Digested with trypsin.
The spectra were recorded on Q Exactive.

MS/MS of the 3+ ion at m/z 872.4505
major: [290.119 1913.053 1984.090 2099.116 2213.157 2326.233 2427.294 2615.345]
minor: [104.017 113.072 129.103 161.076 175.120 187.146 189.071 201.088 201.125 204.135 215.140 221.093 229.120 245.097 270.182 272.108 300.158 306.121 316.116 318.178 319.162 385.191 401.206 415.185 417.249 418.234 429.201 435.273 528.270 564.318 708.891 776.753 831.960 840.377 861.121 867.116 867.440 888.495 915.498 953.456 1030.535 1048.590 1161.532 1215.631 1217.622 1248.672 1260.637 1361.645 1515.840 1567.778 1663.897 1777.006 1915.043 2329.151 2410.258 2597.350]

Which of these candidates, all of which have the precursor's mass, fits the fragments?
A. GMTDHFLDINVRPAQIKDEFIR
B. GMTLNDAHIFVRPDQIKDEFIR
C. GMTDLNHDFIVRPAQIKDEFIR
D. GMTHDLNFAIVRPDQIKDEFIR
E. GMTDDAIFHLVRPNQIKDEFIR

B

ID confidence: 0.99
Explained peaks: 175.120: y1 | 435.273: y3 | 564.318: y4 | 1048.590: y8 | 708.891: y11^2 | 1515.840: y12 | 831.960: y13^2 | 888.495: y14^2 | 1913.053: y15 | 1984.090: y16 | 2099.116: y17 | 2213.157: y18 | 2326.233: y19 | 2427.294: y20 | 189.071: b2 | 290.119: b3 | 840.377: b8 | 953.456: b9 | 1567.778: b14 | 2410.258: y20-NH3 | 272.108: b3-H2O | 385.191: b4-H2O | 161.076: a2 | 2615.345: p | 187.146: int(TL-CO) | 215.140: int(TL)